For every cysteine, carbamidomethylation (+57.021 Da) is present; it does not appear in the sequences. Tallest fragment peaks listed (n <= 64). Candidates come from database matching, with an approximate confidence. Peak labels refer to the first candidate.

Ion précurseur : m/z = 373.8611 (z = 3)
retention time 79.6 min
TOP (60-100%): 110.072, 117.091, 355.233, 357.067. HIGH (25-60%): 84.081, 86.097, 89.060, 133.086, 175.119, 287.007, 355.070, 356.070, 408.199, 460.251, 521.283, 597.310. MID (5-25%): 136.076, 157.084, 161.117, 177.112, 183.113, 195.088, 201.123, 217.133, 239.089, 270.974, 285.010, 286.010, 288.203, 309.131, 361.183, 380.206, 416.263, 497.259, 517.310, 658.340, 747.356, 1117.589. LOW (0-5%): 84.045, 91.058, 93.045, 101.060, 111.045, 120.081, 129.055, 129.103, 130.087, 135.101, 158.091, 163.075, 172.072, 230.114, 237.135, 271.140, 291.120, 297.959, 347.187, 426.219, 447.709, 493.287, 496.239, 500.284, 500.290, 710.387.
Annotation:
  175.119 y1
  426.219 y3
  497.259 y4
  747.356 y6
  447.709 y7(2+)
  496.239 y8(2+)
  460.251 b4
  158.091 y1-17
  84.081 imm K-17
  110.072 imm H
  120.081 imm F
  136.076 imm Y
Interpretation: KPFSYANHR, very strong, 99%
Formula: C51H74N16O13; Calculated mass: 1118.5621 Da; Matched intensity: 22%; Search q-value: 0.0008; Source protein: Histidine--tRNA ligase (hisS, A0AB36KBN9); Residues: 386-394
Further peaks fit a co-eluting peptide: HGNVIHVGER, 3+, precursor 373.20. Ions: b2 195.088, b3 309.131, y3 361.183, b4 408.199, b5 521.283, y5 597.310, b6 658.340

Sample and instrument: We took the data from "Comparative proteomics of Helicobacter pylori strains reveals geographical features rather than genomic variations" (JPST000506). Experimental condition: organism: Helicobacter pylori. Peptides were generated by digestion with trypsin.